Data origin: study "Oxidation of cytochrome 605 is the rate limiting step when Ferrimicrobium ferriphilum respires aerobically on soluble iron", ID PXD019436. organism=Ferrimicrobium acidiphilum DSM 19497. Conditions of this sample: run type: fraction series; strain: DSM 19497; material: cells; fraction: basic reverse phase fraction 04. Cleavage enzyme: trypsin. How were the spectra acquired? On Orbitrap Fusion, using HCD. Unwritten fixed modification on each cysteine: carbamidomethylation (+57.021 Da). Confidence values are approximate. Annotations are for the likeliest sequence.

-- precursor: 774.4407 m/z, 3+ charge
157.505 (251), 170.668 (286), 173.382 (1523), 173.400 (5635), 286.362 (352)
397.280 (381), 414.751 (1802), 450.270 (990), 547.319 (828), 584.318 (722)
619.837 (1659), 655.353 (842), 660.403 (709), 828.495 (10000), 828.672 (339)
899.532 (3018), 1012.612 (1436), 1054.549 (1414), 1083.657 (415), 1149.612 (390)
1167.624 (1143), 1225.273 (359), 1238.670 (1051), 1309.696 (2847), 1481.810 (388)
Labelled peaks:
ion	m/z
y5	547.319
y6	660.403
y8	828.495
y8++	414.751
y9	899.532
y9++	450.270
y10	1012.612
y11	1083.657
b4	397.280
b11	1054.549
b12	1167.624
b13	1238.670
b14	1309.696
b12-H2O	1149.612
ID: IGILIEGADN(+0.98)GLAAIAPALTAISR (prob. 75%); else anything else (prob. 25%)